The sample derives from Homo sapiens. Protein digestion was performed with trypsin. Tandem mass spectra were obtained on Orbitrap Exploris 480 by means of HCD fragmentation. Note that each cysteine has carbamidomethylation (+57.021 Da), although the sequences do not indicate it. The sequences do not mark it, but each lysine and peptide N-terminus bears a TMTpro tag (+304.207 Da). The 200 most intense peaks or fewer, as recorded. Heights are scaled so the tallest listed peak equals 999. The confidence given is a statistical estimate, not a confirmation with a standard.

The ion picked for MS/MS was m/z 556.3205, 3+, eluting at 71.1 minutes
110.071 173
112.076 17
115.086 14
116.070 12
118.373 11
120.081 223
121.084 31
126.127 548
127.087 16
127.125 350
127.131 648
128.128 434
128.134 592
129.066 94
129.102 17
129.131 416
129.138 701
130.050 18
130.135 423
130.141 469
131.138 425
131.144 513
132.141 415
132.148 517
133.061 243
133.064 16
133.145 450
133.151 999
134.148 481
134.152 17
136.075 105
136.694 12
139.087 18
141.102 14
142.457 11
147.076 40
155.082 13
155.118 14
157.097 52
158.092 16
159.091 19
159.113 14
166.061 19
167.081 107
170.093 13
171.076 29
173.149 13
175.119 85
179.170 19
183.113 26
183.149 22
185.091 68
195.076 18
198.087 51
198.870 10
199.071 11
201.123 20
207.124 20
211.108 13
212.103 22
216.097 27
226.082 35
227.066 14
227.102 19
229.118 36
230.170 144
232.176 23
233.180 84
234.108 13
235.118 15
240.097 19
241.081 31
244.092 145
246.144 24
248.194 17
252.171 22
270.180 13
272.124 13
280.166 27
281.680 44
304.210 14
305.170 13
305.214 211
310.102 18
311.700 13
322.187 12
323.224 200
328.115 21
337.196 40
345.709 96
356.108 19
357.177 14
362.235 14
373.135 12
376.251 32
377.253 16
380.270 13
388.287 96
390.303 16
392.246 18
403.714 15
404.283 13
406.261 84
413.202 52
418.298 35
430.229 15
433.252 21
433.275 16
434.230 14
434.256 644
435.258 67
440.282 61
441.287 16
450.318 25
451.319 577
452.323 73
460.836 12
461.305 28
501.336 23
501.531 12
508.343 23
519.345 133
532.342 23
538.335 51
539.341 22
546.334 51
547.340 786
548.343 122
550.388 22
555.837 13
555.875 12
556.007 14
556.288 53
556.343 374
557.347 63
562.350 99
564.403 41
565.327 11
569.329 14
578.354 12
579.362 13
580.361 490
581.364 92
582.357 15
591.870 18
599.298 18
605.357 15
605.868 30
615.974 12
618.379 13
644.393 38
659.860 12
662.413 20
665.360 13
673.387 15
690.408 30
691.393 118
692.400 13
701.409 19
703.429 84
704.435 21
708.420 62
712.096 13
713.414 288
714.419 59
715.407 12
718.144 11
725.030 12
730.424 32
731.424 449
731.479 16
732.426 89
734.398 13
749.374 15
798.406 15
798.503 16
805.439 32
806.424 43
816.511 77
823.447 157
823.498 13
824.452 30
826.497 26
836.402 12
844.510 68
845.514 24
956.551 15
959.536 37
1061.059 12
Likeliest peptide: EIPSLDQEK
Chance of being right: 0.99
Other possibilities: nothing close
Mods: only the fixed ones
Elemental formula: C61[13C]14H125N13[15N]4O24
Theoretical neutral mass: 1665.9434 Da
Precursor mass error: -2.3 ppm
Bonds covered: 8 of 8
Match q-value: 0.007
Protein: Latent-transforming growth factor beta-binding protein 1 (LTBP1, Q14766)
Species: Homo sapiens
Observed mass: 1665.940 Da
Stretches of unproven order: none
Identified fragments: 126.127 is reporter, 127.125 is reporter, 127.131 is reporter, 128.128 is reporter, 128.134 is reporter, 129.131 is reporter, 129.138 is reporter, 130.135 is reporter, 130.141 is reporter, 131.138 is reporter, 131.144 is reporter, 132.141 is reporter, 132.148 is reporter, 133.145 is reporter, 133.151 is reporter, 134.148 is reporter, 134.152 is reporter, 157.097 is internal PS-CO, 167.081 is internal PS-H2O, 183.113 is internal SL-H2O, 185.091 is internal PS, 201.123 is internal SL, 216.097 is internal DQ-CO, 229.118 is internal LD, 244.092 is internal DQ, 281.680 is y2-H2O^2+, 305.214 is cleaved tag, 345.709 is y3-H2O^2+, 357.177 is internal LDQ, 373.135 is internal DQE, 403.714 is y4-NH3^2+, 406.261 is a1, 413.202 is internal PSLD, 434.256 is b1, 435.258 is b1 13C, 451.319 is y1, 452.323 is y1 13C, 519.345 is a2, 547.340 is b2, 548.343 is b2 13C, 562.350 is y2-H2O, 580.361 is y2, 581.364 is y2 13C, 644.393 is b3, 690.408 is y3-H2O, 691.393 is y3-NH3, 692.400 is y3-NH3 13C, 703.429 is a4, 704.435 is a4 13C, 708.420 is y3, 713.414 is b4-H2O, 714.419 is b4-H2O 13C, 731.424 is b4, 732.426 is b4 13C, 805.439 is y4-H2O, 806.424 is y4-NH3, 816.511 is a5, 823.447 is y4, 824.452 is y4 13C, 826.497 is b5-H2O, 844.510 is b5, 845.514 is b5 13C, 959.536 is b6